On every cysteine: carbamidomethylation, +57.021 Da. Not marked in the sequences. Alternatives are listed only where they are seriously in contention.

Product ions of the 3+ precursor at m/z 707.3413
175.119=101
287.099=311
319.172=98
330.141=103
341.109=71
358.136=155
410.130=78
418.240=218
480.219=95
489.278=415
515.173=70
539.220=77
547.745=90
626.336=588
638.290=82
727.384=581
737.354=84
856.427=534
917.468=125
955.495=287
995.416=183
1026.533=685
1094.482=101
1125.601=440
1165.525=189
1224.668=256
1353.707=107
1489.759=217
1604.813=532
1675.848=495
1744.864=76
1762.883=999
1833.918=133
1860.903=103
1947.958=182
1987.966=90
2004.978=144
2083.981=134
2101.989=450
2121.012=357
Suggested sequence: N[Deamidated]GNASAGGHEVVAVETHAVSGR
Conf.: 0.70
Close rivals: NGN[Deamidated]ASAGGHEVVAVETHAVSGR (0.20)
Same sequence; the site is what is uncertain.
Neutral mass: 2119.002 Da
Ion assignments for the first candidate:
y18: 1762.883
y10: 1026.533
y6: 626.336
y7: 727.384
y8: 856.427
y16: 1604.813
y17: 1675.848
y11: 1125.601
y5: 489.278
b3: 287.099
y9: 955.495
y12: 1224.668
y4: 418.240
b13: 1165.525
b11: 995.416
y20: 1947.958
b4: 358.136
y21: 2004.978
y19: 1833.918
y19^2: 917.468
y13: 1353.707
a4: 330.141
y1: 175.119
b12: 1094.482
y3: 319.172
y21-NH3: 1987.966
b12^2: 547.745
y18-H2O: 1744.864
b4-NH3: 341.109

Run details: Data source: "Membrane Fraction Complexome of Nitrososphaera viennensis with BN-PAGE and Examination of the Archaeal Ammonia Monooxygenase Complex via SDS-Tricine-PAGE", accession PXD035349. Origin (species): Nitrososphaera viennensis EN76. Sample details: strain: EN76; material: membrane fraction; medium: freshwater medium with ammonium chloride and pyruvate; setting: continuous bioreactor culture; extract: n-dodecyl-beta-D-maltoside solubilised membrane proteins, gel bands. Digestion: trypsin. MS used: Q Exactive HF. Fragment m/z values are singly charged equivalents where a charge could be assigned, and as recorded otherwise.